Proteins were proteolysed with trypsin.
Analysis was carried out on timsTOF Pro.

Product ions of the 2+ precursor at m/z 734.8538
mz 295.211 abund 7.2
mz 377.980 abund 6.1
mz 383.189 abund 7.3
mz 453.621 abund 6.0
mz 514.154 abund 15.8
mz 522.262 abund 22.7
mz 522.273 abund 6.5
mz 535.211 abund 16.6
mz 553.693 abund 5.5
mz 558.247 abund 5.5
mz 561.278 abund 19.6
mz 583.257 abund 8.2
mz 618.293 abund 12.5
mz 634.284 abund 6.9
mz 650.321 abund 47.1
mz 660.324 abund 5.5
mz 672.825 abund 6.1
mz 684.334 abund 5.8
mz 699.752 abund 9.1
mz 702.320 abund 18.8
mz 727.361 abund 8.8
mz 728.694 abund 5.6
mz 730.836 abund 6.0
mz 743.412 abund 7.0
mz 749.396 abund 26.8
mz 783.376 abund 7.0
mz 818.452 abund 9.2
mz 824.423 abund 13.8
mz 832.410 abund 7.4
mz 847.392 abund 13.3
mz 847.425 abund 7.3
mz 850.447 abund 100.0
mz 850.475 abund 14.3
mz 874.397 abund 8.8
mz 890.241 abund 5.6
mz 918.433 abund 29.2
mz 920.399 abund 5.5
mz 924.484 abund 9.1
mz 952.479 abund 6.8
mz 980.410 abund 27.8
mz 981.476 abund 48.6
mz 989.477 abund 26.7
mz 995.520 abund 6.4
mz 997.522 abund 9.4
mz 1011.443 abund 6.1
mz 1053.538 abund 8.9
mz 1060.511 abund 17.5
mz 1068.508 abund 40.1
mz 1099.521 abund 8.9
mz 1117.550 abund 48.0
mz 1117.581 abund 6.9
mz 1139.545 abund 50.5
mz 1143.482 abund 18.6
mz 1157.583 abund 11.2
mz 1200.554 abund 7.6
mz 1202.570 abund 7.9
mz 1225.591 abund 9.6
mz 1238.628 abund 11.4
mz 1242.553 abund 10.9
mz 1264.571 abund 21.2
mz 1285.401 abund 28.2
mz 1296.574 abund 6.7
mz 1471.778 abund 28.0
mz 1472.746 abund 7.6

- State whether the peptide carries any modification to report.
  No modification to report.

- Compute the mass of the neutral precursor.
  1467.693 Da, the result of (m/z minus 1.00728) times 2.

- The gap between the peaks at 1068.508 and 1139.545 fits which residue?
  The interval measures 71.037 and matches alanine (A), residue mass 71.037.

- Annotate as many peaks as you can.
  383.189 b4-H2O
522.262 y4
561.278 y10-H2O 2+
650.321 y5
749.396 y6
850.447 y7
981.476 y8
1068.508 y9
1139.545 y10
1238.628 y11

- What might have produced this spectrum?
  ETVASMTVQYSPR
Probability correct: 90%
Alternative assignments: none

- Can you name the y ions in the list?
  y4, y5, y6, y7, y8, y9, y10 and y11.

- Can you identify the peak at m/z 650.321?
  m/z: 650.321 | Ion: y5 | Description: the last 5 residues (QYSPR), charge 1+

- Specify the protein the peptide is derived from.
  Ig-like domain-containing protein (A0A8C7S6D1, Oncorhynchus mykiss), residues 168 to 180; number of other genes with the same peptide: 3.